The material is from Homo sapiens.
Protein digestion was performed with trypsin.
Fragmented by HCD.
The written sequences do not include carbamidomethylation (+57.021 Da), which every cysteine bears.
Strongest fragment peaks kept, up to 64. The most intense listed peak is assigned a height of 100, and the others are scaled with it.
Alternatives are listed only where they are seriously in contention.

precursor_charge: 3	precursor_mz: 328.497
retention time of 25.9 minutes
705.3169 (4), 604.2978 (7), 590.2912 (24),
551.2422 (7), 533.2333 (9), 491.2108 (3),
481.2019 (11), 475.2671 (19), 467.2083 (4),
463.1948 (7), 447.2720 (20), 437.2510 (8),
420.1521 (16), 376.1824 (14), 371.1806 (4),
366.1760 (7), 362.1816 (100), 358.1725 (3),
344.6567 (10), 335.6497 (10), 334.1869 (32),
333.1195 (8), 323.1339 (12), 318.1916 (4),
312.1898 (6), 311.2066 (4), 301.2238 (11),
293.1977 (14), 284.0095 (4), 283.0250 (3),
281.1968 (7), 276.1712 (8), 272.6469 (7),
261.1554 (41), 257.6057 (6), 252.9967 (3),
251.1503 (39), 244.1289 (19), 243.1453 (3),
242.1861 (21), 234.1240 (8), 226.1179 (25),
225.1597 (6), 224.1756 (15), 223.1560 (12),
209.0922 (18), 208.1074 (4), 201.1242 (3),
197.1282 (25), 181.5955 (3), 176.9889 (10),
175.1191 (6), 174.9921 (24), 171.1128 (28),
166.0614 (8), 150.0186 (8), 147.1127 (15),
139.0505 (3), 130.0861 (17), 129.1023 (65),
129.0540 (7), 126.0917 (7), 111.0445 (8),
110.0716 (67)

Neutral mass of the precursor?
982.469 Da, calculated as (m/z − 1.00728) × 3.

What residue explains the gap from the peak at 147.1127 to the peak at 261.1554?
The residue mass of asparagine (N) is 114.0429, which matches the gap of 114.0427.

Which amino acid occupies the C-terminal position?
K, lysine.

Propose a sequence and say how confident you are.
ELHLDN[Deamidated]NK [0.99]

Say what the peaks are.
  110.07 imm. H
  129.10 y_1-H2O
  130.09 y_1-NH3
  147.11 y_1
  181.60 b_3-H2O++
  243.15 y_2-H2O
  244.13 y_2-NH3
  261.16 y_2
  358.17 y_3-H2O
  362.18 b_3-H2O
  366.18 internal HLD
  371.18 y_6++
  376.18 y_3
  475.27 b_4-H2O
  481.20 internal HLDN[Deamidated]
  491.21 y_4
  590.29 b_5-H2O
  604.30 y_5
  705.32 b_6-H2O

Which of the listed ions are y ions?
y1, y2, y3, y4, y5 and y6.

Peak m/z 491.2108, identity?
That peak, m/z 491.2108, is y_4: the last 4 residues (DNNK), charge 1+.

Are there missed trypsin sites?
None were missed.